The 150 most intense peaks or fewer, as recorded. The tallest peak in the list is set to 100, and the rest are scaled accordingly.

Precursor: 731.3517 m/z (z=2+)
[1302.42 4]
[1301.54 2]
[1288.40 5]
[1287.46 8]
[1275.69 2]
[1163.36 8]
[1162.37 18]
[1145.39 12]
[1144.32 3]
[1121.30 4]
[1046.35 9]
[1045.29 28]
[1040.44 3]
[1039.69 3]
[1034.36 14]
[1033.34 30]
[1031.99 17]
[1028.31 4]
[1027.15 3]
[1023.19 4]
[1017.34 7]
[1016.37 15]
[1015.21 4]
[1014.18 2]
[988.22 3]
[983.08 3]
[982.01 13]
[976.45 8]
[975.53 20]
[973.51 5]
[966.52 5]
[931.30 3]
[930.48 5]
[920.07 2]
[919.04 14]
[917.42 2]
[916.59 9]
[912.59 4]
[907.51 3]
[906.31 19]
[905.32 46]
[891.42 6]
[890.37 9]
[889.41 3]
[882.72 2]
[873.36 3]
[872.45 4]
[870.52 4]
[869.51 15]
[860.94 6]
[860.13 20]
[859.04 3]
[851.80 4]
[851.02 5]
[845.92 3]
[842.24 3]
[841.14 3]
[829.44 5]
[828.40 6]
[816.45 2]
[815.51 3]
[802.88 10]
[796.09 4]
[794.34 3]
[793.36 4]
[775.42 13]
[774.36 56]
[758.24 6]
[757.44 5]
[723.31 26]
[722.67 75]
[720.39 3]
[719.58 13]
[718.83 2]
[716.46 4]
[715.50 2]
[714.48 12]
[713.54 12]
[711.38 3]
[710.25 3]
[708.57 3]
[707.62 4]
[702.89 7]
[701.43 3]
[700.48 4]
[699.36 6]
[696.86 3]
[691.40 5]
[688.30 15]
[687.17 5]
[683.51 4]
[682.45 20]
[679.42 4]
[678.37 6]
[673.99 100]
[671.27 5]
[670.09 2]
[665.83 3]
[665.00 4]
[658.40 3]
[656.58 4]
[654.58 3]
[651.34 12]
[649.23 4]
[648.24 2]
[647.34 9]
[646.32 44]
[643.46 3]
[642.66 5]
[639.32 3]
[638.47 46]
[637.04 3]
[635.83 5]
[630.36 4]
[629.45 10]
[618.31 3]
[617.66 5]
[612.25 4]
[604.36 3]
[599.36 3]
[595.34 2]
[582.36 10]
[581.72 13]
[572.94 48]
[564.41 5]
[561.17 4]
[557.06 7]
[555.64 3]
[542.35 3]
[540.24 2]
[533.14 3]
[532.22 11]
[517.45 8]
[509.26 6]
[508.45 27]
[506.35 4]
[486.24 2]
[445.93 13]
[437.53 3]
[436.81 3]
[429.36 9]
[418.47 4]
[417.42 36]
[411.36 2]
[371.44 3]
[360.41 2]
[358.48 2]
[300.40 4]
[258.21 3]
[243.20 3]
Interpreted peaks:
  417.42 y3+
  532.22 y4+
  646.32 y5+
  774.36 y6+
  905.32 y7+
  1033.34 y8+
  1162.37 y9+
  581.72 y9++
  638.47 y10++
  673.99 y11++
  429.36 b4+
  688.30 b6+
  930.48 b8+
  1045.29 b9+
  1287.46 b11+
  1016.37 y8-NH3+
  1145.39 y9-NH3+
  572.94 y9-H2O++
  540.24 b5-NH3+
  671.27 b6-NH3+
  1028.31 b9-NH3+
  722.67 prec-H2O++
  418.47 y3+ iso1
  533.14 y4+ iso1
  647.34 y5+ iso1
  775.42 y6+ iso1
  906.31 y7+ iso1
  931.30 b8+ iso1
  1034.36 y8+ iso1
  1046.35 b9+ iso1
  1163.36 y9+ iso1
  1288.40 b11+ iso1
Proposed sequence: DALEQMKNDIER (high, 99%)
Modified residues: none | Calculated mass: 1460.6929 Da | Precursor error: -2.8 ppm | Bond coverage: 10 of 11 | Neutral mass: 1460.689 Da | Stretches of unproven order: I10-E11

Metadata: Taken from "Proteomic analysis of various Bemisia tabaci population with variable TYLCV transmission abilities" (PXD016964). Sample origin: Bemisia tabaci. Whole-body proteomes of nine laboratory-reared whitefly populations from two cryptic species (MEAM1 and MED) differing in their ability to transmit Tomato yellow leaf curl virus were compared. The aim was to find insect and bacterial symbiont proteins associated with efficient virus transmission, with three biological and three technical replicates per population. Experimental condition: material: whole adult insects; medium: cotton seedlings. Enzyme: trypsin. The experiment used LTQ Orbitrap Velos as its mass spectrometer. Fragment tolerance: 0.5 m/z.